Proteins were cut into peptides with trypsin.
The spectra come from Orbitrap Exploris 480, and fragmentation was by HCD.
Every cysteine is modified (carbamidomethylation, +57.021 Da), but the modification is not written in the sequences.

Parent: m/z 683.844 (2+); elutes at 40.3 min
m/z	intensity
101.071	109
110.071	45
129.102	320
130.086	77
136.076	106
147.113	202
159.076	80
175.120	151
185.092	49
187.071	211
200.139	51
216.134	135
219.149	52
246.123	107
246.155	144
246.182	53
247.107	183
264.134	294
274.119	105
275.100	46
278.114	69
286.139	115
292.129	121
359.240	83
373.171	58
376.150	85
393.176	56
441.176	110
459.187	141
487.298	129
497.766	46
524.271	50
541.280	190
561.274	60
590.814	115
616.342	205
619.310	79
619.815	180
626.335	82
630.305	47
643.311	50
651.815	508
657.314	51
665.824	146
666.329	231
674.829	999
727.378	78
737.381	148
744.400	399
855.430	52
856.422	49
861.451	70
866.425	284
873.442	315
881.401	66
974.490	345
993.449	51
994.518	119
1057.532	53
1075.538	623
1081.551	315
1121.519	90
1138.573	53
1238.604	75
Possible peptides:
- DAVSKEAYEQVK - 0.99
PTMs: none
Backbone bonds with an ion: 9 of 11
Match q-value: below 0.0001
Observed mass: 1365.673 Da
Residues whose order the peaks leave open: A7-E9
Explained peaks:
129.102	y1-H2O+
1081.551	y9+
866.425	y7+
187.071	b2+
147.113	y1+
541.280	y9++
737.381	y6+
994.518	y8+
590.814	y10++
286.139	b3+
101.071	immonium Q
136.076	immonium Y
1121.519	b10+
626.335	y11++
159.076	a2+
130.086	y1-NH3+
373.171	b4+
246.182	y2+
993.449	b9+
630.305	b6+
497.766	y8++
Probable co-eluting peptide: QYTTEQEQIAR (2+, m/z 683.84): y1+ 175.120, y2+ 246.155, b2+ 292.129, y3+ 359.240, b3+ 393.176, y4+ 487.298, y5+ 616.342, y6+ 744.400, y7+ 873.442, y8+ 974.490, y9+ 1075.538, y10+ 1238.604